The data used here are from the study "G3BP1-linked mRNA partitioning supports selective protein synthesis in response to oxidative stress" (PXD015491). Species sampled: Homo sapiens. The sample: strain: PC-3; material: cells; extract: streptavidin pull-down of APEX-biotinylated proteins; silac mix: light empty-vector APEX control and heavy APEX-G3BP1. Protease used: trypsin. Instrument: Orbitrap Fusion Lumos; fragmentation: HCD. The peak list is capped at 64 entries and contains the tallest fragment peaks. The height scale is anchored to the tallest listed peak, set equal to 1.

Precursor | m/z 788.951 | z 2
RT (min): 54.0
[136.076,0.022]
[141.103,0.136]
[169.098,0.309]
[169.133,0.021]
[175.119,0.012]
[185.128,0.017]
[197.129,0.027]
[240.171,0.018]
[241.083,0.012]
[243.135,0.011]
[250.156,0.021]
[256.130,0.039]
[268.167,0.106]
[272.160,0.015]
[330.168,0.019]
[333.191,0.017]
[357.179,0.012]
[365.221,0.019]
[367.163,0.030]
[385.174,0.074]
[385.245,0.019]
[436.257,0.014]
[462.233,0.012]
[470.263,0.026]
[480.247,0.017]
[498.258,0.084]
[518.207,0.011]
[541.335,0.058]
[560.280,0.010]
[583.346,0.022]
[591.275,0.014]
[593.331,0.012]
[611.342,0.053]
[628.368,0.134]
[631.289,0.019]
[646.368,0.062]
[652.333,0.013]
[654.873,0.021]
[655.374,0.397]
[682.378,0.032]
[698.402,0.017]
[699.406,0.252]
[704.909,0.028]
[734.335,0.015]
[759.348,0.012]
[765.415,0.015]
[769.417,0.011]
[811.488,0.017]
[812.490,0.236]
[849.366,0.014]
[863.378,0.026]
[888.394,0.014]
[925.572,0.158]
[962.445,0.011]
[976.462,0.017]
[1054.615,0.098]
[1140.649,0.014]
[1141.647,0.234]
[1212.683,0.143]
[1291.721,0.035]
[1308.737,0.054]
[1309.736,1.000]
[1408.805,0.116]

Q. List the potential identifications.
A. APVPASELLASGVLSR[Label:13C(6)15N(4)]
Reliability: high, 99%

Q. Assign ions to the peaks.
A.
y1: 185.13
y2: 272.16
y3: 385.25
y5: 541.34
y6: 628.37
y7: 699.41
y8: 812.49
y9: 925.57
y10: 1054.62
y11: 1141.65
y12: 1212.68
y13: 1309.74
y13++: 655.37
y14: 1408.81
y14++: 704.91
b2: 169.10
b3: 268.17
b4: 365.22
b5: 436.26
b7: 652.33
b8: 765.42
y6-NH3: 611.34
y7-NH3: 682.38
y13-H2O: 1291.72
y13-H2O++: 646.37
b3-H2O: 250.16
a2: 141.10
a3: 240.17
int PV-CO: 169.13
int PV: 197.13
int EL: 243.14
int PAS: 256.13
int SEL: 330.17
int PASE: 385.17
int PASEL: 498.26